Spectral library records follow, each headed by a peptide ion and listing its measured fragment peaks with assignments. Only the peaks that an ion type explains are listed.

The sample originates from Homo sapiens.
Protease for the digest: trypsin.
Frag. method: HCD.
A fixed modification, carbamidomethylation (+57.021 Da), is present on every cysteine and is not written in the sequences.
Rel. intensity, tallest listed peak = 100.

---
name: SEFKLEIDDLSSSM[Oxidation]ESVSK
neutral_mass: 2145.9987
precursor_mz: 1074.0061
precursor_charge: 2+
Mz: [120.081, 129.102, 147.113, 216.134, 217.081, 234.144, 276.170, 333.213, 364.149, 420.244, 492.246, 549.289, 577.333, 587.317, 605.328, 734.370, 783.354, 819.460, 847.453, 860.433, 870.385, 892.431, 893.424, 933.970, 957.417, 962.481, 965.965, 1042.005, 1064.998, 1070.507, 1077.502, 1121.528, 1185.527, 1190.589, 1236.555, 1300.554, 1349.633, 1413.639, 1414.649, 1478.678, 1542.681, 1591.756, 1655.769]
ab: [27, 100, 16, 5, 37, 44, 64, 13, 24, 20, 21, 5, 4, 18, 57, 44, 9, 4, 28, 5, 13, 5, 10, 13, 28, 13, 11, 45, 16, 18, 10, 4, 21, 12, 12, 39, 9, 18, 20, 14, 30, 4, 19]
annotation: ["imm F", "y1-H2O", "y1", "y2-H2O", "b2", "y2", "int FK", "y3", "b3", "y4", "b4", "y5", "a5", "b5-H2O", "b5", "b6", "y7", "a7", "b7", "y16-CH4SO^2", "y8", "y16^2", "y9-CH4SO", "y17-CH4SO^2", "y9", "b8", "y17^2", "p-CH4SO^2", "p-H2O^2", "y10", "b9", "y11-CH4SO", "y11", "b10", "y12-CH4SO", "y12", "y13-CH4SO", "y13", "y13 isotope", "y14-CH4SO", "y14", "y15-CH4SO", "y15"]
Reliability: secure

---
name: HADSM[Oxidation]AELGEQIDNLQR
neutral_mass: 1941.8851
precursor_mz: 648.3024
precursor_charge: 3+
Mz: [101.071, 102.055, 110.071, 159.076, 171.112, 175.119, 187.071, 201.087, 209.103, 240.097, 242.149, 243.133, 258.108, 270.597, 279.602, 286.151, 297.119, 300.155, 303.177, 315.121, 315.129, 324.130, 379.642, 411.162, 416.262, 428.213, 434.735, 436.184, 464.694, 530.304, 540.185, 558.197, 628.303, 629.234, 645.330, 694.278, 730.281, 758.276, 758.414, 807.361, 869.447, 871.360, 886.472, 928.381, 1015.515, 1055.514, 1057.423, 1072.536, 1185.479, 1185.618]
ab: [22, 48, 12, 14, 9, 38, 43, 17, 12, 14, 7, 6, 9, 8, 14, 8, 6, 14, 26, 11, 12, 6, 29, 6, 13, 8, 16, 9, 13, 44, 7, 34, 7, 42, 100, 12, 6, 84, 63, 7, 15, 30, 37, 20, 13, 10, 13, 34, 11, 10]
annotation: ["imm Q", "imm E", "imm H", "int AD-CO", "int LG", "y1", "int AD", "int AE", "b2", "int EQ-H2O", "int QI", "int EL", "int EQ", "b5-H2O^2", "b5^2", "y2-NH3", "int GEQ-H2O", "int ELG", "y2", "b6^2", "int GEQ", "b3", "b7^2", "b4", "y3", "int LGEQ", "y7-H2O^2", "b8^2", "b9^2", "y4", "b5-H2O", "b5", "y5-NH3", "b6", "y5", "b7-CH4SO", "a7", "b7", "y6", "b8-CH4SO", "y7-NH3", "b8", "y7", "b9", "y8", "y9-NH3", "b10", "y9", "b11", "y10"]
Reliability: secure